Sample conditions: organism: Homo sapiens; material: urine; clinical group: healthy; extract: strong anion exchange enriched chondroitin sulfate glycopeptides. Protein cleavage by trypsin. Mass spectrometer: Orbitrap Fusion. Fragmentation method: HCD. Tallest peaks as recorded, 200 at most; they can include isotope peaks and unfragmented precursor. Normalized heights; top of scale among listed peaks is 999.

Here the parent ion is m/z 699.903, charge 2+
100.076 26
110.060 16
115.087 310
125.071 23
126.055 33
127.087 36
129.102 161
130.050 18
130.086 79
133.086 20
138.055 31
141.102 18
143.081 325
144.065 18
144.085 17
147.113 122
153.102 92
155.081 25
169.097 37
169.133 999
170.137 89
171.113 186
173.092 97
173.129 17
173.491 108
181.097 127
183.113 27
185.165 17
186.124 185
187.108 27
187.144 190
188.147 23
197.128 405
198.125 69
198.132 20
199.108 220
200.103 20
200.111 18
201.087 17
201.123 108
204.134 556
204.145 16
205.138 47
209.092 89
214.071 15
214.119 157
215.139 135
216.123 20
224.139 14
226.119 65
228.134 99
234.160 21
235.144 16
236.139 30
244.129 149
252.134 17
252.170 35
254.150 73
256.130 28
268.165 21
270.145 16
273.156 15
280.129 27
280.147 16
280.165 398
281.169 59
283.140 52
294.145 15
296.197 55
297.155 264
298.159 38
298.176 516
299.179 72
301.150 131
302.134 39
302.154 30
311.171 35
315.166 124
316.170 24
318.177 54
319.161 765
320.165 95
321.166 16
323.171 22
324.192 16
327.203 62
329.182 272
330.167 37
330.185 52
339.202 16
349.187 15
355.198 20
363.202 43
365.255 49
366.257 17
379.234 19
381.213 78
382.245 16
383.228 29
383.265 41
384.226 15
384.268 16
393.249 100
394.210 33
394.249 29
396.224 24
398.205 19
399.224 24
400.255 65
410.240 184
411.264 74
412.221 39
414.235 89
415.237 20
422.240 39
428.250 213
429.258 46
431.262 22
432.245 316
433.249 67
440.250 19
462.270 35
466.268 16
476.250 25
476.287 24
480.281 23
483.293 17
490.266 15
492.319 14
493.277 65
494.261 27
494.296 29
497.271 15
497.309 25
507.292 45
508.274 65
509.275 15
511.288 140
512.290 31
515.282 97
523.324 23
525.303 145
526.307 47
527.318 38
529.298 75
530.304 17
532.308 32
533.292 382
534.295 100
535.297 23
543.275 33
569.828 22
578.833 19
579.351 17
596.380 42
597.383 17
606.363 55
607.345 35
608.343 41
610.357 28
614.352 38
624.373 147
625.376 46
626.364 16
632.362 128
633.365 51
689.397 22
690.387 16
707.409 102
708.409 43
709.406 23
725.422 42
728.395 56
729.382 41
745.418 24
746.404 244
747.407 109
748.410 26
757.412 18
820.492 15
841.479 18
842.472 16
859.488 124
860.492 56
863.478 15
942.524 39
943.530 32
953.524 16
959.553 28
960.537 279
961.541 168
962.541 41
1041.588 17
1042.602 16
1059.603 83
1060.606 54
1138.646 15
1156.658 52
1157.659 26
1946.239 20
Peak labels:
m/z 147.113: y1 +K
m/z 204.134: y2 +G
m/z 318.177: y3 +N
m/z 431.262: y4 +I
m/z 532.308: y5 +T
m/z 745.418: y7 +NV
m/z 959.553: y9 +TI
m/z 480.281: y9 2+
m/z 143.081: b2 +AA
m/z 244.129: b3 +T
m/z 440.250: b5 +PV
m/z 129.102: y1-H2O
m/z 130.086: y1-NH3
m/z 186.124: y2-H2O
m/z 187.108: y2-NH3
m/z 301.150: y3-NH3
m/z 414.235: y4-NH3
m/z 515.282: y5-NH3
m/z 614.352: y6-NH3
m/z 728.395: y7-NH3
m/z 841.479: y8-NH3
m/z 942.524: y9-NH3
m/z 1041.588: y10-NH3
m/z 1138.646: y11-NH3
m/z 569.828: y11-NH3 2+
m/z 125.071: b2-H2O
m/z 226.119: b3-H2O
m/z 323.171: b4-H2O
m/z 422.240: b5-H2O
m/z 115.087: a2
m/z 144.085: b2 13C
m/z 205.138: y2 13C
m/z 302.154: y3-NH3 13C
m/z 415.237: y4-NH3 13C
m/z 943.530: y9-NH3 13C
Proposed sequence: AATPVTINVTINGK
Confidence: high, 99%
Alternatives: none found
PTMs: none
Formula: C61H107N17O20
Theoretical neutral mass: 1397.7878 Da
Matched intensity: 19%
Bond coverage: 9 of 13
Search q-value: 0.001